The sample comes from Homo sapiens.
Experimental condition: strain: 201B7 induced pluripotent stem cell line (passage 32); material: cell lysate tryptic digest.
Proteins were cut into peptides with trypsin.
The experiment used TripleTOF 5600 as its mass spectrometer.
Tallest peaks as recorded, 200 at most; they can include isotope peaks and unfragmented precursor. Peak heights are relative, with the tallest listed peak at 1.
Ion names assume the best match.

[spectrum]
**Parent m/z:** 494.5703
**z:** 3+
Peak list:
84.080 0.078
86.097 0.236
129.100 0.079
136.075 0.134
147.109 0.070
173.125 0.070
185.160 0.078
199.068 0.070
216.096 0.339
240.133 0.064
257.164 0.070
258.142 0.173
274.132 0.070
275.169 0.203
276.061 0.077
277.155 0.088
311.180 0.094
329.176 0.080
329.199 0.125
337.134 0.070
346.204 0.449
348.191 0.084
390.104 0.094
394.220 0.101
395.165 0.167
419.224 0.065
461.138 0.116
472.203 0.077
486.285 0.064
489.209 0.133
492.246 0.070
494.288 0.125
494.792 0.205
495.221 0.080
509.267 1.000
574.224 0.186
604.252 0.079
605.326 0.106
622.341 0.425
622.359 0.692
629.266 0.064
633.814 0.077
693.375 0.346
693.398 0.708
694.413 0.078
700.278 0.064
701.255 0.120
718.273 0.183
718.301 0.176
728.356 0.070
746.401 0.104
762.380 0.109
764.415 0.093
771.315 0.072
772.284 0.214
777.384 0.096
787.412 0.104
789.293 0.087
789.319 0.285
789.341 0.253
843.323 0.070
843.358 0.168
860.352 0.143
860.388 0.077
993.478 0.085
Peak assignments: y4 509.267; y6 693.398; y5 622.359; y3 346.204; b2 216.096; b7 789.319; L/I immonium 86.097; b7-NH3 772.284; y2 275.169; b6 718.273; y2-NH3 258.142; b8 860.352; Y immonium 136.075; b4 489.209; b6-NH3 701.255; int. C[+57.0215]DNA 461.138; y5-NH3 605.326; int. C[+57.0215]DN 390.104; y7 764.415; y9 993.478; int. ALY 348.191; b3 329.176; y1-H2O 129.100; K-NH3 immonium 84.080; int. C[+57.0215]D 276.061; y11++ 633.814; b7-H2O 771.315; y4-NH3 492.246; b2-NH3 199.068; b8-NH3 843.323; int. AALY 419.224; b6-H2O 700.278
Best candidate: SQIC[+57.0215]DNAALYAQK (0.99)
Formula: C62H100N18O22S
Theoretical neutral mass: 1480.6980 Da
Error: -6.0 ppm
Source protein: Exportin-2 (CSE1L, P55060)
Location: 269-281
Organism: Homo sapiens
Order not fixed by the main ion series: S1-Q2, D5-N6, Q12-K13